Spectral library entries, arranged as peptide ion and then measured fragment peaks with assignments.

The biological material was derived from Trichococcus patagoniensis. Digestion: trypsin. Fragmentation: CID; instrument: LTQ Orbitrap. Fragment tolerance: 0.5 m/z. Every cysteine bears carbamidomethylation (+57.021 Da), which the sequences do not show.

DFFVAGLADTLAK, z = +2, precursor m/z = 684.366
226.5=0.12
267.3=0.09
341.0=0.16
345.6=0.12
354.9=0.11
367.7=0.10
410.0=0.21 b3
428.6=1.00
429.2=0.27
508.6=0.17
524.5=0.12
527.2=0.09
529.5=0.21
547.3=0.20 y5
551.1=0.08
580.0=0.31 b5
584.1=0.11
591.6=0.27
592.4=0.10
597.2=0.09
614.0=0.18
616.1=0.15
618.3=0.20 y6
630.5=0.16
632.5=0.22
637.1=0.09 b6
661.0=0.32
662.8=0.20
666.1=0.20
671.7=0.17
674.7=0.26
675.4=0.09 p-H2O^2
710.4=0.09
731.4=0.09 y7
736.8=0.32
750.1=0.32 b7
752.3=0.13
753.2=0.08
772.4=0.26
788.4=0.56 y8
789.9=0.14
821.3=0.73 b8
825.0=0.08
827.1=0.12
828.4=0.17
829.5=0.09
859.2=0.71 y9
867.4=0.54
868.3=0.18
925.0=0.09
933.9=0.14
941.1=0.12
948.0=0.11
958.3=0.14 y10
976.7=0.09
982.2=0.55
983.4=0.26
1028.3=0.16
1095.5=0.18
1096.5=0.23
1105.1=0.09
1182.6=0.32
1183.5=0.17
1221.2=0.21
Posterior probability: 0.99

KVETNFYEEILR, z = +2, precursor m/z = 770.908
288.1=0.11 y2
338.9=0.05
356.9=0.06
407.6=0.04
409.3=0.05
446.0=0.07
458.2=0.08 b4
508.9=0.04
512.7=0.07
520.3=0.05
530.2=0.12 y4
555.5=0.06
568.1=0.05
600.3=0.04
620.9=0.06
637.2=0.05
650.5=0.04
656.2=0.08
659.5=0.09 y5
660.5=0.06
665.3=0.09
674.1=0.04
697.9=0.18 y11-H2O^2
703.5=0.06
706.0=0.04
728.6=0.08
752.2=0.06
753.1=0.30
753.9=0.16
761.8=0.24 p-H2O^2
762.5=0.38
822.4=0.26 y6
823.4=0.06 y6 isotope
855.9=0.04
877.1=0.10
877.7=0.04
894.7=0.07
927.3=0.04
933.0=0.05
969.6=0.19 y7
970.6=0.04 y7 isotope
996.4=0.04
1011.2=0.10 b8
1026.4=0.05
1083.3=0.24 y8
1084.6=0.04
1106.2=0.05
1139.5=0.13
1184.5=0.51 y9
1185.7=0.10
1208.5=0.05
1235.4=0.07 b10-H2O
1253.2=0.06
1277.5=0.05
1296.3=0.11
1297.6=0.06
1313.5=1.00 y10
1314.7=0.22 y10 isotope
1350.3=0.04
1366.2=0.05
1367.2=0.08
1412.9=0.45 y11
1413.9=0.06 y11 isotope
1423.9=0.05
Posterior probability: 0.99